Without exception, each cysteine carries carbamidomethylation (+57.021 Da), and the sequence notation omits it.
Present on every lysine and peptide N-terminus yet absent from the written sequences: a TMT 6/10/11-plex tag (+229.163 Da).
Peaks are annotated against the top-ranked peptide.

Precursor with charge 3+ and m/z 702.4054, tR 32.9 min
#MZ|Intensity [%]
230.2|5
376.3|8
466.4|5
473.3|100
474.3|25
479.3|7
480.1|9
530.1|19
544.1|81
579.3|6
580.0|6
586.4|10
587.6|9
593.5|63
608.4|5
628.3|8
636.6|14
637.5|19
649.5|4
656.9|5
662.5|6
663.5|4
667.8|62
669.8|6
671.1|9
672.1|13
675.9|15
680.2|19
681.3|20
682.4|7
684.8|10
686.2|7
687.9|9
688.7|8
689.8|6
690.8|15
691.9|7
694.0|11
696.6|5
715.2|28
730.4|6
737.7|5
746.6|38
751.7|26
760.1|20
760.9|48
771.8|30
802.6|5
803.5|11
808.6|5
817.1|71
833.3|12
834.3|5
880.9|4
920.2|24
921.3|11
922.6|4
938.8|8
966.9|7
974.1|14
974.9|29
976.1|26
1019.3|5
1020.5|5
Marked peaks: 376.3 (y1), 473.3 (y2), 586.4 (y3), 746.6 (y4), 833.3 (y5), 920.2 (y6), 1019.3 (y7), 715.2 (b2), 479.3 (b4²⁺), 544.1 (b5²⁺), 593.5 (b6²⁺), 636.6 (b7²⁺), 680.2 (b8²⁺), 817.1 (b10²⁺), 760.1 (y11²⁺ or b9²⁺), 474.3 (y2 13C), 834.3 (y5 13C), 921.3 (y6 13C)
Candidate sequences:
- KQQNEVSSCIPK (99%)
PTMs: only the fixed ones
Calculated monoisotopic mass: 2104.1919 Da
Share of listed intensity explained: 49%
Backbone bonds with an ion: 9 of 11
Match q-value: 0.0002
Protein match: HAUS augmin-like complex subunit 2 (HAUS2, Q9NVX0)
Residues: 192-203
Measured neutral mass: 2104.194 Da
Order not shown by the fragments: K1-Q2, Q3-N4

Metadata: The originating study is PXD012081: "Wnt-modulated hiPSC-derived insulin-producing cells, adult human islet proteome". The sample was prepared from Homo sapiens. Experimental condition: run type: fraction series; material: hiPSC-derived pancreatic endocrine cells and adult pancreatic islets (mixed in TMT pool); extract: basic pH reversed-phase peptide fraction. Enzyme used for proteolysis: trypsin. Acquisition: CID on Orbitrap Fusion. Fragments were measured at unit resolution, so match them within 0.5 m/z.